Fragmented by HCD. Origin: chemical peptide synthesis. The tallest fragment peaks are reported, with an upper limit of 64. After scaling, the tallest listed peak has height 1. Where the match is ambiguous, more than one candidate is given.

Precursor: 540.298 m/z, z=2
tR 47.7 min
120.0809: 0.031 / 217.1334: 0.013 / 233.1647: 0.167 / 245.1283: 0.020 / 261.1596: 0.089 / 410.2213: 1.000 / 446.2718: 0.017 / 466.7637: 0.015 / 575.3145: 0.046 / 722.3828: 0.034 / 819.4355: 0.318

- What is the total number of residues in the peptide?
  The peptide has 9 residues.

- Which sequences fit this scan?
  - FLPFEALSR, probability 99%

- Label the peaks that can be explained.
  410.22 (y7^2); 819.44 (y7); 233.16 (a2); 261.16 (b2); 575.31 (y5); 722.38 (y6); 120.08 (imm F); 245.13 (int PF); 446.27 (y4); 466.76 (y8^2); 217.13 (int PF-CO)

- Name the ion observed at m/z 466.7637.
  The identity of the m/z 466.7637 peak is y8^2: the last 8 residues (LPFEALSR), charge 2+.

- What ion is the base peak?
  The peak at m/z 410.2213 is the ion y7^2, which here means the last 7 residues (PFEALSR), charge 2+.

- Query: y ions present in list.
  y4, y5, y6, y7 and y8.

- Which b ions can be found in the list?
  b2.